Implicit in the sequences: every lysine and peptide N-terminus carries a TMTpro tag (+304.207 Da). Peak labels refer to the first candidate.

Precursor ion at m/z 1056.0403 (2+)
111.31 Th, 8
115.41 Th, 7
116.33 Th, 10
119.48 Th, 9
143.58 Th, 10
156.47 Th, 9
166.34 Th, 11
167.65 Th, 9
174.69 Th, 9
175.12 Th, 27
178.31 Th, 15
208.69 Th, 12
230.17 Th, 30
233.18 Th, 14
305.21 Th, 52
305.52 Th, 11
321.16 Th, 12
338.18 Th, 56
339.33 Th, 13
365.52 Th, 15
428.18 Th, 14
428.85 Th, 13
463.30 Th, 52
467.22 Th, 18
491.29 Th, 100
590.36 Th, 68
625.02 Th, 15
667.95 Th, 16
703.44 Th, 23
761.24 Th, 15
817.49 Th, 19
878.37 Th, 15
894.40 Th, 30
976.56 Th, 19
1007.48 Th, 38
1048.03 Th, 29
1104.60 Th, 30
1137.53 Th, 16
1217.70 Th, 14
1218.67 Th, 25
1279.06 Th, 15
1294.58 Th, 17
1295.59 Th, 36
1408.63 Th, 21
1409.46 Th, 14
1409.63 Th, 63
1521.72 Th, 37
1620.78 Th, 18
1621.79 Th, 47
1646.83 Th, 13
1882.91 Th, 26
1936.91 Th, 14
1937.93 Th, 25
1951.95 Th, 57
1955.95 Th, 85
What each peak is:
| m/z | ion |
|---|---|
| 175.12 | y1 +R |
| 338.18 | y2 +Y |
| 467.22 | y3 +E |
| 894.40 | y7 |
| 1007.48 | y8 +L |
| 1294.58 | y11 +GTE |
| 1408.63 | y12 +N |
| 1521.72 | y13 +L |
| 1620.78 | y14 +V |
| 491.29 | b1 +W |
| 590.36 | b2 +V |
| 703.44 | b3 +L |
| 817.49 | b4 +N |
| 1104.60 | b7 +GTE |
| 321.16 | y2-NH3 |
| 463.30 | a1 |
| 428.18 | int. PNSE |
| 305.21 | intact tag |
Call: WVLNGTELPNSEEYR, probability 0.99
Mods: only the fixed ones
Calculated monoisotopic mass: 2110.0656 Da
Explained intensity: 45%
Bonds covered: 9 of 14
Residues the ladder does not order: G5-E7, P9-E12

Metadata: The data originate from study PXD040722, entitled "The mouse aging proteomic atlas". The material is from Mus musculus. Sample details: strain: C57BL/6J; genotype: wild type; mixed in run: ages 6, 15, 24 and 30 months. For digestion, trypsin was used. The instrument was Orbitrap Fusion Lumos.